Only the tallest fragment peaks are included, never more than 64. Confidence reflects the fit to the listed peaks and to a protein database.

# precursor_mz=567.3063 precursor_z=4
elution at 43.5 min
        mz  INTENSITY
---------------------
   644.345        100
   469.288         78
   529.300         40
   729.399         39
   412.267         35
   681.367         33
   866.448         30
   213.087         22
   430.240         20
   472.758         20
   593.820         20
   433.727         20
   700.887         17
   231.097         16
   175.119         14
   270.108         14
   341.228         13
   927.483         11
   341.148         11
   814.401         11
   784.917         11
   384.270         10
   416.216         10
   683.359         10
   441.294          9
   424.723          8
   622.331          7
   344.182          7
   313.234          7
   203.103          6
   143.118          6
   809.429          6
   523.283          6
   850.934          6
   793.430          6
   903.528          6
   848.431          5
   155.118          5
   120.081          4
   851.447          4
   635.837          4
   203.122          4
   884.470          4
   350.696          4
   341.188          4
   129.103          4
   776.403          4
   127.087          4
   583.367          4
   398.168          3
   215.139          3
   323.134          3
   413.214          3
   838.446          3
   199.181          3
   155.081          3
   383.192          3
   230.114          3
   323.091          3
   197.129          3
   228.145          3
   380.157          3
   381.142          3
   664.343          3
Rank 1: RALAGPDQGITEILMNRPSAR
Estimated confidence: 99%
Formula: C95H164N32O30S | Calculated monoisotopic mass: 2265.2012 Da | Bond coverage: 16 of 20 | Protein: Enoyl-CoA hydratase domain-containing protein 2, mitochondrial (ECHDC2, Q86YB7) | Residues: 33-53 | Organism: Homo sapiens | Observed mass: 2265.196 Da | Residues the ladder does not order: R1-A2, N16-R17, P18-A20
Peaks accounted for: y1 at 175.119; y4 at 430.240; y6^2 at 350.696; y7^2 at 416.216; y8^2 at 472.758; y9^2 at 529.300; y10^2 at 593.820; y11^2 at 644.345; y12^2 at 700.887; y13^2 at 729.399; y14^2 at 793.430; y15^2 at 850.934; b2 at 228.145; b3 at 341.228; b4 at 412.267; b5 at 469.288; b7 at 681.367; b7^2 at 341.188; b8 at 809.429; b9 at 866.448; b9^2 at 433.727; y4-NH3 at 413.214; y6-NH3 at 683.359; y7-NH3 at 814.401; y8-NH3 at 927.483; y11-NH3^2 at 635.837; y14-NH3^2 at 784.917; b7-NH3 at 664.343; b9-H2O at 848.431; b9-H2O^2 at 424.723; a3 at 313.234; a4 at 384.270; a5 at 441.294; int(GP-CO) at 127.087; int(GP) at 155.081; int(IT-H2O) at 197.129; int(TE-CO) at 203.103; int(PD) at 213.087; int(IT) at 215.139; int(TE) at 231.097; int(GPD) at 270.108; int(PDQ) at 341.148; int(ITE) at 344.182; int(GPDQ) at 398.168

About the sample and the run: In terms of species, the sample is from Homo sapiens. Fragmentation was done with HCD.